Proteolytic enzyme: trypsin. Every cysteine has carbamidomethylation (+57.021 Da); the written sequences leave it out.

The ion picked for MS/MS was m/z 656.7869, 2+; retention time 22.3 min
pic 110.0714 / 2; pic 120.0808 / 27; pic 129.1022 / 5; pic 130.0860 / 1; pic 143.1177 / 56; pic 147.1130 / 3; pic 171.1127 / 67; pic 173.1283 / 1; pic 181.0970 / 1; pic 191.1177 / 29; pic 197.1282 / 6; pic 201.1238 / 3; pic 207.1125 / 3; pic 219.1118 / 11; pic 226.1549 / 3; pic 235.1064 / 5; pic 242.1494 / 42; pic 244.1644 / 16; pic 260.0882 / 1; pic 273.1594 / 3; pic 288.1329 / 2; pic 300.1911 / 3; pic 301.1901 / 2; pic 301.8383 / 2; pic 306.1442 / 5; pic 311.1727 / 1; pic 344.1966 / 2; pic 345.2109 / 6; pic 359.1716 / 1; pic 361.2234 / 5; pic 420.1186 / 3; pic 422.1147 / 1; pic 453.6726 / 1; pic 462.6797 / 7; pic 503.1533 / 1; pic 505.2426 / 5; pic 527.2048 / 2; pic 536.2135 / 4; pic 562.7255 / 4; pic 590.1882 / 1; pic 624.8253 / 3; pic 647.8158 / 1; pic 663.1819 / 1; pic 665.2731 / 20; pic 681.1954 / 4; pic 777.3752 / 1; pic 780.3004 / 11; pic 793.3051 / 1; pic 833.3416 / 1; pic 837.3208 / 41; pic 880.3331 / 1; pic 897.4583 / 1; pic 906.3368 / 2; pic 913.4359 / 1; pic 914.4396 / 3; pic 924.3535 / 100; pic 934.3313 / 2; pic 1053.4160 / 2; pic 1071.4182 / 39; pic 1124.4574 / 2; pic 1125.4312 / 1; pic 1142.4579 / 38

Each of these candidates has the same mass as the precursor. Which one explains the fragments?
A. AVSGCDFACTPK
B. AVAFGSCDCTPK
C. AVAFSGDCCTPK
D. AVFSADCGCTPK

C, which is AVAFSGDCCTPK.

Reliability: firm
Peak labels: imm. F 120.0808 | y1-H2O 129.1022 | y1-NH3 130.0860 | a2 143.1177 | y1 147.1130 | b2 171.1127 | AF-CO internal 191.1177 | FS-CO internal 207.1125 | AF internal 219.1118 | y2-H2O 226.1549 | FS internal 235.1064 | b3 242.1494 | y2 244.1644 | SGD internal 260.0882 | AFS-H2O internal 288.1329 | AFS internal 306.1442 | y3 345.2109 | SGDC internal 420.1186 | CCT internal 422.1147 | y8-H2O++ 453.6726 | y8++ 462.6797 | y4 505.2426 | y9-H2O++ 527.2048 | y9++ 536.2135 | y10-H2O++ 562.7255 | y5 665.2731 | y6 780.3004 | y7 837.3208 | y8-H2O 906.3368 | y8 924.3535 | y9-H2O 1053.4160 | y9 1071.4182 | y10-H2O 1124.4574 | y10-NH3 1125.4312 | y10 1142.4579